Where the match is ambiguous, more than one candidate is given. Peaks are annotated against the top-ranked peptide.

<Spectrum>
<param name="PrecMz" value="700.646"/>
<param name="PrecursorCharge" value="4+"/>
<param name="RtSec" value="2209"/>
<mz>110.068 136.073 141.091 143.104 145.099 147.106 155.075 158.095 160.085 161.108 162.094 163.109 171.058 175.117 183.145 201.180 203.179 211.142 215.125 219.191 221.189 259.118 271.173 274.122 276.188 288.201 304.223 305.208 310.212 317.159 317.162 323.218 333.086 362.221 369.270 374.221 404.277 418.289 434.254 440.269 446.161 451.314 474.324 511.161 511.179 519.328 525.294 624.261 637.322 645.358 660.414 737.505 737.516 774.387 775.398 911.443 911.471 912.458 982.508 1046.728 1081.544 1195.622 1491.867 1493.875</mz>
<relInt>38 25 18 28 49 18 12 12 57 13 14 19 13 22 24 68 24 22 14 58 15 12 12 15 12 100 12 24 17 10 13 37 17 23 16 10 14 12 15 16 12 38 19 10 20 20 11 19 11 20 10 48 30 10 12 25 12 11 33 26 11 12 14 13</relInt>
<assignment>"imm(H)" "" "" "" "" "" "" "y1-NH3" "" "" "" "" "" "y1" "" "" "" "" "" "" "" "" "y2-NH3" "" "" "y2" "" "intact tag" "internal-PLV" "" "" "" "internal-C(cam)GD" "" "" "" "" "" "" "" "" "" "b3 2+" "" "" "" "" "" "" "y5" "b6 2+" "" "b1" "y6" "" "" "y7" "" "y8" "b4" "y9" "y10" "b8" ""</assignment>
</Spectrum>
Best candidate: (itraq8)-K(itraq8)PLVLC(cam)GDLNVAHEEIDLR
Confidence in the match: 0.99
Alternatives: none
Mods: an iTRAQ 8-plex tag on the N-terminus, an iTRAQ 8-plex tag on K1 and carbamidomethylation on C6
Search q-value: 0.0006
Protein match: DNA repair nuclease/redox regulator APEX1 (Apex1, P28352)
Residues: 202-220
Species: Mus musculus
Order taken from the database: P2-L3, L5-C6, G7-D8, E15-D17

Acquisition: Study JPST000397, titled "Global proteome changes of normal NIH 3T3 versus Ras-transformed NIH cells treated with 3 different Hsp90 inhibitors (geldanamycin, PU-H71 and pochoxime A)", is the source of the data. The sample was sourced from Mus musculus. Conditions of this sample: material: cultured fibroblast cells; time: 24 h treatment; medium: DMEM with 10% fetal bovine serum; mixed in run: normal NIH-3T3 and Ras-transformed NIH-3T3 cells treated with vehicle (DMSO), geldanamycin, PU-H71 or pochoxime A. Proteolytic enzyme: trypsin. Tandem mass spectra were obtained on TripleTOF 5600.